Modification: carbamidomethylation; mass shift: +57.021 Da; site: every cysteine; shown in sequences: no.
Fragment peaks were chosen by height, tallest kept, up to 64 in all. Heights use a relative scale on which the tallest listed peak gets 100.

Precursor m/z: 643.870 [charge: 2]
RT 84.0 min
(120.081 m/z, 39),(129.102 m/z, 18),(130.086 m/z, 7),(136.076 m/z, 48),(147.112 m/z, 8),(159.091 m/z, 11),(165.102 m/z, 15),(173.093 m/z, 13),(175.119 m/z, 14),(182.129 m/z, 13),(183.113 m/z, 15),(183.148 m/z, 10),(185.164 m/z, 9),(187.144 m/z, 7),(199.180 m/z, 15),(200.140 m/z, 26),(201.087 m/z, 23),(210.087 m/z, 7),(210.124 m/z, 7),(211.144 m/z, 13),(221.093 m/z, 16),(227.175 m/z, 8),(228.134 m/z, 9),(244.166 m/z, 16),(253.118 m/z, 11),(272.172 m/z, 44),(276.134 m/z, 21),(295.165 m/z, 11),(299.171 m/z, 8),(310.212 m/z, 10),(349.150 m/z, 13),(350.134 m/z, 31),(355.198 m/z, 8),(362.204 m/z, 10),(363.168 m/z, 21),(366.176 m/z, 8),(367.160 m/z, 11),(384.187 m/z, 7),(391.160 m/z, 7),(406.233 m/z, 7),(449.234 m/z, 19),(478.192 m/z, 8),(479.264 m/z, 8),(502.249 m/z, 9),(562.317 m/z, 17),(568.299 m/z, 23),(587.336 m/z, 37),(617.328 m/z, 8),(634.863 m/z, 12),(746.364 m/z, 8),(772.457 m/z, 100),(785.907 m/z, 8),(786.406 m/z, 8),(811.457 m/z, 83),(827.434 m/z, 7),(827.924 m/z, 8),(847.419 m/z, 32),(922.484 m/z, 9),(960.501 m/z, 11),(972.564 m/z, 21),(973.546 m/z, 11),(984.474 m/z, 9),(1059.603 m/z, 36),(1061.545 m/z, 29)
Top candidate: QVSSIPIISGGTK [0.99]
Modifications: none
Calculated mass: 1285.7242 Da
Intensity explained: 27%
Cleavages seen: 7 of 12
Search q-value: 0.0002
Source protein: Intermembrane lipid transfer protein VPS13C (VPS13C, Q709C8)
Location: 846-858
Ion assignments:
* 772.46 = y8
* 1059.60 = y11
* 200.14 = a2
* 972.56 = y10
* 449.23 = y5
* 129.10 = y1-H2O
* 562.32 = y6
* 634.86 = prec-H2O++
* 362.20 = y4
* 228.13 = b2
* 147.11 = y1
* 384.19 = b4-H2O
* 210.12 = b2-H2O
* 130.09 = y1-NH3

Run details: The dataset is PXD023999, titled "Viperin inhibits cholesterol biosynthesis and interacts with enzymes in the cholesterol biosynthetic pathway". Sample from Homo sapiens. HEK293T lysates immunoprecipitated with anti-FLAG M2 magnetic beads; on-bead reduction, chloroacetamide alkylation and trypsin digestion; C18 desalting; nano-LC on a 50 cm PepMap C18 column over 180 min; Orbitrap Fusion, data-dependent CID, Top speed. Sample conditions: strain: HEK293T; material: cells; genotype: 3x-FLAG-viperin overexpression; treatment: anti-FLAG pull-down; extract: anti-FLAG immunoprecipitation. Digested with trypsin. Acquisition details: instrument Orbitrap Fusion, fragmentation HCD.